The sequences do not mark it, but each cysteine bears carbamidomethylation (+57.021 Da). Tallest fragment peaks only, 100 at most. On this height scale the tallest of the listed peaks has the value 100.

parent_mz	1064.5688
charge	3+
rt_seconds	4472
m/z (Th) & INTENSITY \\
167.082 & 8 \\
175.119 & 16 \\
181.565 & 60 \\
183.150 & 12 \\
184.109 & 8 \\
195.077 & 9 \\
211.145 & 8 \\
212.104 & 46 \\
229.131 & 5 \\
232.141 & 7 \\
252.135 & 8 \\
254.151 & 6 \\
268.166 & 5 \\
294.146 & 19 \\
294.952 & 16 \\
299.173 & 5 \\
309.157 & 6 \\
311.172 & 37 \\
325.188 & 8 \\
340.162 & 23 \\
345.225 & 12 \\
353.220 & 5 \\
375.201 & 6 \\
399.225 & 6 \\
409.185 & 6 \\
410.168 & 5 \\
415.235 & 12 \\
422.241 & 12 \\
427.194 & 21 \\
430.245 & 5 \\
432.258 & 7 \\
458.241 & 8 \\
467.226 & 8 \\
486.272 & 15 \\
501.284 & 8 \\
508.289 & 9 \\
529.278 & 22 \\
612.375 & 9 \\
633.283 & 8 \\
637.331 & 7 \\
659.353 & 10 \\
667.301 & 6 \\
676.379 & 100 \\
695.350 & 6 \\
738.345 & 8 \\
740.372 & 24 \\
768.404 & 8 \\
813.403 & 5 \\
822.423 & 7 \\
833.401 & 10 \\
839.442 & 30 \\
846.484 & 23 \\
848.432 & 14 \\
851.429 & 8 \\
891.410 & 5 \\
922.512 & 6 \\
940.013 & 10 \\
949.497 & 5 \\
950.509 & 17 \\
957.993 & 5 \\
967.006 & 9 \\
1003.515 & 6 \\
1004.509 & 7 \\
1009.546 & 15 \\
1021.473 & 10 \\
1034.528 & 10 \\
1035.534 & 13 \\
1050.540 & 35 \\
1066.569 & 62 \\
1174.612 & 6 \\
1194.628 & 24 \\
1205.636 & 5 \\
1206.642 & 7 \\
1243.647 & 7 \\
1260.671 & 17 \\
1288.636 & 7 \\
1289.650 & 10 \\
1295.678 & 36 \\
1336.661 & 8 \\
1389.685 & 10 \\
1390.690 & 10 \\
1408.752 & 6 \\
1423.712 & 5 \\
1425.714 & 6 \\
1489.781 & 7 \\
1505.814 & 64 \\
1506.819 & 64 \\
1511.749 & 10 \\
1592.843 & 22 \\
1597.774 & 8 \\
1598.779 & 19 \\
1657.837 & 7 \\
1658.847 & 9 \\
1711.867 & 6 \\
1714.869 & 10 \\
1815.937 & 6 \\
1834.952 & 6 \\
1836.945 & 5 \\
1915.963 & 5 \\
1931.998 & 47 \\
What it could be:
1. NPVPGVGFAPNPLPNQSPITQGYK[+42.0106]PAYK[+42.0106]R	highly likely, 90%
Mods: acetylation on K24 and acetylation on K28 | Formula: C147H223N39O41 | Calculated monoisotopic mass: 3190.6564 Da | Share of listed intensity explained: 63% | Bond coverage: 19 of 28 | From protein: Uncharacterized membrane protein TOS7 (TOS7, Q08157) | Position in protein: 502-530 | Stretches of unproven order: N1-P2, P4-F8, P10-N11, P12-L13, N15-Q16, P25-A26
Identified fragments: y1 (175.119), internal-PL-28 (183.150), a2 (184.109), b2-17 (195.077), internal-PL (211.145), b2 (212.104), internal-VPG (254.151), internal-K[+42.0106]P (268.166), b3-17 (294.146), internal-PNP (309.157), b3 (311.172), internal-NPL (325.188), internal-PNQ (340.162), y2 (345.225), internal-VPGV (353.220), internal-VGFA (375.201), internal-SPIT (399.225), y6-17^2+ (415.235), internal-PNPL (422.241), internal-PNQS (427.194), internal-PGVGF (458.241), y3 (508.289), internal-PGVGFA (529.278), internal-PLPNQS (637.331), y5-17 (659.353), y5 (676.379), b8 (768.404), b9-17 (822.423), b9 (839.442), y6 (846.484), y16-17^2+ (957.993), y7 (1009.546), b11 (1050.540), y8 (1066.569), y9 (1194.628), b13-17 (1243.647), b13 (1260.671), y10 (1295.678), y11 (1408.752), y12 (1505.814), y12 isotope (1506.819), y13 (1592.843), y15 (1834.952), y16 (1931.998)

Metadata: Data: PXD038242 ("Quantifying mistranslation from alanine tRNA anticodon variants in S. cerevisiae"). Source species: Saccharomyces cerevisiae. Recorded for this sample: material: cells; medium: medium lacking leucine and uracil. The protease used was trypsin. The peptide ions were fragmented by HCD; the mass spectrometer was Orbitrap Eclipse.